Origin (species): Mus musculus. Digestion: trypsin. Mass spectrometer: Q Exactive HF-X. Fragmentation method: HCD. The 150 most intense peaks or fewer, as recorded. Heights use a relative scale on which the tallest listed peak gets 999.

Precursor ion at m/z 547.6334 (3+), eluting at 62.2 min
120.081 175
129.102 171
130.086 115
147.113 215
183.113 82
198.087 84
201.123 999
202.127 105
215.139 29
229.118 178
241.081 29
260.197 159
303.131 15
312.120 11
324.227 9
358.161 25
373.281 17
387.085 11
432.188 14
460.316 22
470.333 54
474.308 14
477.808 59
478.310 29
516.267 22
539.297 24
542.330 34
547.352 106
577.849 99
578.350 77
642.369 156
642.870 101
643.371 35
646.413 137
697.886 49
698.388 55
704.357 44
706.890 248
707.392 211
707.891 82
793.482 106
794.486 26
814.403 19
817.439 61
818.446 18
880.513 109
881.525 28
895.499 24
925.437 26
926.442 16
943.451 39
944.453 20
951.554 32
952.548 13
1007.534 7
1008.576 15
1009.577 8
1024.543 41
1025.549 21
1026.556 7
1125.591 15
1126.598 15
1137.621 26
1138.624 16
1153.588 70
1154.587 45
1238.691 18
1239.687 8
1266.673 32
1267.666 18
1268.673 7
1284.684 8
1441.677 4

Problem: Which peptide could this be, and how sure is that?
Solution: DLEEAEGRLASPLLK - 99%

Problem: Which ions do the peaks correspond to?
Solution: 147.113 [y1 +K] | 260.197 [y2 +L] | 373.281 [y3 +L] | 470.333 [y4 +P] | 477.808 [y9²⁺] | 542.330 [y10²⁺ +E] | 577.849 [y11²⁺ +A] | 642.369 [y12²⁺ +E] | 706.890 [y13²⁺ +E] | 229.118 [b2 +DL] | 358.161 [b3 +E] | 129.102 [y1-H2O] | 130.086 [y1-NH3] | 697.886 [y13-H2O²⁺] | 201.123 [a2] | 324.227 [int(PLL)] | 202.127 [a2 M+1] | 478.310 [y9²⁺ M+1] | 578.350 [y11²⁺ M+1] | 642.870 [y12²⁺ M+1] | 643.371 [y12²⁺ M+2] | 698.388 [y13-H2O²⁺ M+1] | 707.392 [y13²⁺ M+1] | 707.891 [y13²⁺ M+2]